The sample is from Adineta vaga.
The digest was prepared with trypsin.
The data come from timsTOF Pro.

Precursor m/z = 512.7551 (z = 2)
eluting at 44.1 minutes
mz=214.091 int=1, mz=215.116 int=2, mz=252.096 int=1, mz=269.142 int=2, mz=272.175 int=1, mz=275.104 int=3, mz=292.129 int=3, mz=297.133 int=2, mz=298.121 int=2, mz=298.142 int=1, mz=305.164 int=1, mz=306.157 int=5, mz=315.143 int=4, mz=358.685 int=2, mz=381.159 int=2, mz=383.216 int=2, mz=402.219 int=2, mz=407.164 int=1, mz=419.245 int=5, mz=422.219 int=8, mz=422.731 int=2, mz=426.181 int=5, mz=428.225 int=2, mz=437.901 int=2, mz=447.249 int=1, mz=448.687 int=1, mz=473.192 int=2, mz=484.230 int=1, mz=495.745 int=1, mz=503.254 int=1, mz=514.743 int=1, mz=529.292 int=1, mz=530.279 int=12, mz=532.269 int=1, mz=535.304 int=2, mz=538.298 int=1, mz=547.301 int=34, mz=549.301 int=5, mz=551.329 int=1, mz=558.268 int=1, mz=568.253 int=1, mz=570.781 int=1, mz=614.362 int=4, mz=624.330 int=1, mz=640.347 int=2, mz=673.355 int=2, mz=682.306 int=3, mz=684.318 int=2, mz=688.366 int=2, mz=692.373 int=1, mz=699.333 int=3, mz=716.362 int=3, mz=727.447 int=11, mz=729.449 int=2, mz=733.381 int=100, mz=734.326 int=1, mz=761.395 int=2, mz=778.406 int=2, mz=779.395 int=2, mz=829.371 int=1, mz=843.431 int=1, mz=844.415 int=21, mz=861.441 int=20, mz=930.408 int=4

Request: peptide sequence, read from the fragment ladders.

Neutral mass 1023.496 Da (precursor m/z 512.7551, 2+).

y series, read from the C-terminus, beginning at water plus a proton (19.018):
y2 306.157: +287.139 = a mass that would fit M + R, or T + W
y3 419.245: +113.088 = L/I
y4 547.301: +128.056 = Q
y5 733.381: +186.080 = W
y6 861.441: +128.060 = Q
Taking the last y ion from MH+ leaves 163.06 = Y

That gives YQWQL<gap 287.139>; these steps do not settle the rest. Read L as L or I.

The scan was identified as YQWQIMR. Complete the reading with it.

Gap 287.139 -> MR (287.142)
The whole peptide comes to 1023.496 Da, against 1023.496 measured.

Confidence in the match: 0.99
Fragment assignments:
y2+: 306.157
y3+: 419.245
y4+: 547.301
y5+: 733.381
y6+: 861.441
b2+: 292.129
y3-NH3+: 402.219
y4-H2O+: 529.292
y4-NH3+: 530.279
y5-NH3+: 716.362
y5-NH3++: 358.685
y6-NH3+: 844.415
b2-NH3+: 275.104
internal QW: 315.143